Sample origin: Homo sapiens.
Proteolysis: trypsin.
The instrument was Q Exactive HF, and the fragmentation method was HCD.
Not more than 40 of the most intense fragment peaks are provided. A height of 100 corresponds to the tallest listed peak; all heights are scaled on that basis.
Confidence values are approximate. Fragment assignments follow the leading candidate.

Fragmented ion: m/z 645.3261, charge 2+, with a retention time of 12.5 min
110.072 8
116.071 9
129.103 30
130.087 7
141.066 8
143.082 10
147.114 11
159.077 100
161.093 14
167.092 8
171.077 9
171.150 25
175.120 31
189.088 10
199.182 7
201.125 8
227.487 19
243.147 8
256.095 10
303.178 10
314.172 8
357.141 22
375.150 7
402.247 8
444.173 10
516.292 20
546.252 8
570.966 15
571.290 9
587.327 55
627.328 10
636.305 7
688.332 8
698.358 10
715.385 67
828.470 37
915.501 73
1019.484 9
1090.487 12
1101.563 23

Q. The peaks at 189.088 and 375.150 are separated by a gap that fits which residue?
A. Gap 186.062: glutamate (E) with carbamidomethylation, residue mass 186.064.

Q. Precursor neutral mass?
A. M = (m/z − 1.00728) × 2 = 1288.638 Da.

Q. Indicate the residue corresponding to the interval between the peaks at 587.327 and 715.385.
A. With a residue mass of 128.059, glutamine (Q) matches the gap of 128.058.

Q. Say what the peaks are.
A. 175.120 (y1+ +R), 303.178 (y2+ +Q), 402.247 (y3+ +V), 516.292 (y4+ +N), 587.327 (y5+ +A), 715.385 (y6+ +Q), 828.470 (y7+ +L), 915.501 (y8+ +S), 1101.563 (y9+ +E(cam)), 189.088 (b2+ +ST), 375.150 (b3+ +E(cam)), 698.358 (y6-NH3+), 171.077 (b2-H2O+), 357.141 (b3-H2O+), 444.173 (b4-H2O+), 161.093 (a2+), 201.125 (internal-SL)

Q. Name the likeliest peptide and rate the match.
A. STE(cam)SLQANVQR (probable)

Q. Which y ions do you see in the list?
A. y1, y2, y3, y4, y5, y6, y7, y8 and y9.